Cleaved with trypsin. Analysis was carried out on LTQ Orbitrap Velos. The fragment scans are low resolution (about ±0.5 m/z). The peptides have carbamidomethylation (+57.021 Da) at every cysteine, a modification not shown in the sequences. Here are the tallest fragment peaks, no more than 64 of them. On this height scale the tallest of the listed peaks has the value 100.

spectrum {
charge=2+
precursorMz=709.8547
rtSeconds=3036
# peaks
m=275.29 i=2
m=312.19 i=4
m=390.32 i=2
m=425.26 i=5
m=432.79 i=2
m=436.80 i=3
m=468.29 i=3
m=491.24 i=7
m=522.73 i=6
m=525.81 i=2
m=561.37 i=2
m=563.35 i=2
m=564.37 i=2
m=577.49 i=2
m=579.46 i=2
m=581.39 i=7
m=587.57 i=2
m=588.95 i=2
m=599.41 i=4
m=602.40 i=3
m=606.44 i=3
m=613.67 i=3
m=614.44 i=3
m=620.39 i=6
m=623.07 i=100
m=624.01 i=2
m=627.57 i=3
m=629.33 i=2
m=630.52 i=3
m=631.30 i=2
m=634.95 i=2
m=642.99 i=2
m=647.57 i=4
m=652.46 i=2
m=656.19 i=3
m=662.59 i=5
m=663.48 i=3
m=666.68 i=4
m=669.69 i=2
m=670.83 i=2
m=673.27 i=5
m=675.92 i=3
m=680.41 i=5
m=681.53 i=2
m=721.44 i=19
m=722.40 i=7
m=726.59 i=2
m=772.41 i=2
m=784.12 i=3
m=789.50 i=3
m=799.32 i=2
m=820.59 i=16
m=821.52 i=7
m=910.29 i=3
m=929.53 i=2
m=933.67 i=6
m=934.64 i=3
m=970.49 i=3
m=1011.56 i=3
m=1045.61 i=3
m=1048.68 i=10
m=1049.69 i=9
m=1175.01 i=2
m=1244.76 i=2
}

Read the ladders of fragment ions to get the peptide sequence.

For precursor m/z 709.8547 and charge 2+: neutral mass 1417.695 Da.

y series, read from the C-terminus, beginning at water plus a proton (19.018):
y2 275.29: +256.27 = a mass that would fit K/Q + K/Q
y3 390.32: +115.03 = D
y4 491.24: +100.92 = T
y5 620.39: +129.15 = E
y6 721.44: +101.05 = T
y7 820.59: +99.15 = V
y8 933.67: +113.08 = L/I
y9 1048.68: +115.01 = D
From the end of the y ladder to the whole peptide (MH+): 370.02 = an open gap

So far the sequence reads [gap 370.02]DLVTETD[gap 256.27], with masses in place of the unread parts. Mass does not tell L from I, so L stands for either.

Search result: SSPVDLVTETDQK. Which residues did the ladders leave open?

Gap 370.02 -> SSPV (370.185)
Gap 256.27 -> QK (256.154)
Its calculated mass is 1417.694 Da, and the precursor gives 1417.695.

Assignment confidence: high
Explained peaks: 623.07 -> y11^2 | 721.44 -> y6 | 820.59 -> y7 | 1048.68 -> y9 | 722.40 -> y6 13C | 821.52 -> y7 13C | 491.24 -> y4 | 581.39 -> b6-H2O | 933.67 -> y8 | 620.39 -> y5 | 680.41 -> b7-H2O | 599.41 -> b6 | 1011.56 -> b10-H2O | 934.64 -> y8 13C | 602.40 -> y5-H2O | 468.29 -> b5-H2O | 390.32 -> y3 | 681.53 -> b7-H2O 13C | 275.29 -> y2